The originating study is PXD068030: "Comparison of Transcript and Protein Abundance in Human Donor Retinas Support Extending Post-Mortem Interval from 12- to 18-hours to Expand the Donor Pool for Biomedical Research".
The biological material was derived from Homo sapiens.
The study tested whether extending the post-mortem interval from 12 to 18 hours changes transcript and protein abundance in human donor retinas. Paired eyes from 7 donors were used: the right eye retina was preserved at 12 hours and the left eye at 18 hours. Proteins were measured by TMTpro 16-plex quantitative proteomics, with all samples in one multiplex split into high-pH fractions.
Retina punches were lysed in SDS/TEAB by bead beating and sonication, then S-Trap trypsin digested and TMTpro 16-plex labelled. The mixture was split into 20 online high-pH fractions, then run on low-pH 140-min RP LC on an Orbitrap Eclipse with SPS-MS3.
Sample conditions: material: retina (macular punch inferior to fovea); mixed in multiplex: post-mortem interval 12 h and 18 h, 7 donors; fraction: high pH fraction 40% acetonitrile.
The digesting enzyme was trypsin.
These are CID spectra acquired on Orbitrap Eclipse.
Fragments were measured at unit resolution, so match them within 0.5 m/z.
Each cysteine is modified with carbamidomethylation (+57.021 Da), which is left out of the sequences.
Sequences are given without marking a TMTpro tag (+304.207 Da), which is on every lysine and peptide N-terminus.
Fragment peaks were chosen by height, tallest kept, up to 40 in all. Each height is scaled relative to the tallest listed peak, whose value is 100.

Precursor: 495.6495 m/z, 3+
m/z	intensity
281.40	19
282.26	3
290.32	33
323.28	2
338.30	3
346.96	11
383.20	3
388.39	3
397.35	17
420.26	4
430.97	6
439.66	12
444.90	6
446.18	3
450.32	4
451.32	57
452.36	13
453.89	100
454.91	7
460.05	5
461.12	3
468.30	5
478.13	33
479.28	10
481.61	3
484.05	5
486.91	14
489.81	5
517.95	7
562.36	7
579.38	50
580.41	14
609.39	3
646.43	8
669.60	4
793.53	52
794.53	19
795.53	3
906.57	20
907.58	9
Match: LLDFLQK, probability 0.98
Chemical formula: C58[13C]14H119N11[15N]4O17
Theoretical neutral mass: 1483.9259 Da
Cleavages seen: 5 of 6
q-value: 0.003
Protein: Transcription factor SPT20 homolog (SUPT20H, Q8NEM7)
Location: 263-269
Taxon: Homo sapiens
Fragment assignments: {"y1": 451.32, "y2": 579.38, "y2++": 290.32, "y3++": 346.96, "y4++": 420.26, "y5++": 478.13, "b3": 646.43, "b4": 793.53, "b4++": 397.35, "b5": 906.57, "b5++": 453.89, "b6++": 517.95, "y2-NH3": 562.36, "b4-H2O++": 388.39, "b5-H2O++": 444.90, "y1 isotope": 452.36, "y2 isotope": 580.41, "b4 isotope": 794.53, "b5 isotope": 907.58}